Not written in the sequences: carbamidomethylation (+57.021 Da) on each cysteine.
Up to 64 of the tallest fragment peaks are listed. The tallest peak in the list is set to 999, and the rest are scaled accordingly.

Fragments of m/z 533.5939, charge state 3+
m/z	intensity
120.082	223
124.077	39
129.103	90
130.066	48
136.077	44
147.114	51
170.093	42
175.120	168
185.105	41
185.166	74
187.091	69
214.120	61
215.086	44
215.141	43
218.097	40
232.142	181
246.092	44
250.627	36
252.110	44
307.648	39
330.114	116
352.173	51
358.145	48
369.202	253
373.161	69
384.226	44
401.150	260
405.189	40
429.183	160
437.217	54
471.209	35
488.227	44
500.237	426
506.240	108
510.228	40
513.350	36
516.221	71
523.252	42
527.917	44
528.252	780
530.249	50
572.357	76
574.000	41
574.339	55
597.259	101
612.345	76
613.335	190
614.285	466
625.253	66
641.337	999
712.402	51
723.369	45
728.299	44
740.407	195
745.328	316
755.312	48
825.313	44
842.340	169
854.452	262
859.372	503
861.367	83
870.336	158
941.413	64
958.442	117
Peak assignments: 175.120 = y1 +R, 232.142 = y2 +G, 369.202 = y3 +H, 185.105 = y3²⁺, 250.627 = y4²⁺ +M, 614.285 = y5 +N, 307.648 = y5²⁺, 745.328 = y6 +M, 859.372 = y7 +N, 958.442 = y8 +V, 358.145 = b3 +M(+15.99)LD(-18.01), 429.183 = b4 +A, 528.252 = b5 +V, 641.337 = b6 +L, 740.407 = b7 +V, 854.452 = b8 +N, 352.173 = y3-NH3, 597.259 = y5-NH3, 728.299 = y6-NH3, 842.340 = y7-NH3, 941.413 = y8-NH3, 471.209 = y8-NH3²⁺, 527.917 = parent-NH3³⁺, 214.120 = int(VN), 218.097 = int(NM-CO), 246.092 = int(NM)
Assignment: M(+15.99)LD(-18.01)AVLVNMNMHGR
Probability correct: 85%
Runners-up: none of these [15%]
Error: +4.5 ppm
Intensity explained: 62%
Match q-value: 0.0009
Neutral mass: 1597.760 Da

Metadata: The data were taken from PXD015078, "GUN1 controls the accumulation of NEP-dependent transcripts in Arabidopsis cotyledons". Material from Arabidopsis thaliana was analysed. Soluble proteins from ground 6 DAS seedlings in HEPES buffer, short SDS-PAGE, in-gel trypsin digestion; nanoLC on a 40 cm C18 column, 60 min gradient, Q Exactive HF DDA (top 30). Sample conditions: strain: Col-0; genotype: wild type; material: seedlings (cotyledons); treatment: lincomycin; time: 6 days after sowing; extract: soluble protein fraction. Proteins were cut into peptides with trypsin.